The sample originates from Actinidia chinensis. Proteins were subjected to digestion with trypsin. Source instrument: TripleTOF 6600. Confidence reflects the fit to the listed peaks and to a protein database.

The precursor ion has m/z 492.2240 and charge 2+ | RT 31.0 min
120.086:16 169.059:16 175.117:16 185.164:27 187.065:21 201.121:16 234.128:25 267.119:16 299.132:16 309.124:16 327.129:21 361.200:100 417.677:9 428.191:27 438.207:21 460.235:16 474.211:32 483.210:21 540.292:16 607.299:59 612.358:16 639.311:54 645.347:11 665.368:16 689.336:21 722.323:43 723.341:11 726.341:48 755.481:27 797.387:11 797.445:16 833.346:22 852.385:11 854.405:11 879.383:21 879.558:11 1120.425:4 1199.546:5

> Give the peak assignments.
175.117	y1
361.200	y2
639.311	y4
726.341	y5
797.387	y6
854.405	y7
169.059	b2-H2O
327.129	b4-H2O

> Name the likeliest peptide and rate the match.
1) EGASFMWR 99%

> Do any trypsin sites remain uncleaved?
No.

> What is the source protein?
Tetratricopeptide repeat protein 38 (CEY00_Acc14161, A0A2R6QQZ4), residues 432 to 439; it is shared, with other genes numbering 1.

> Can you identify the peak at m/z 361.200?
The annotation at m/z 361.200 is y2, which stands for the last 2 residues (WR), charge 1+.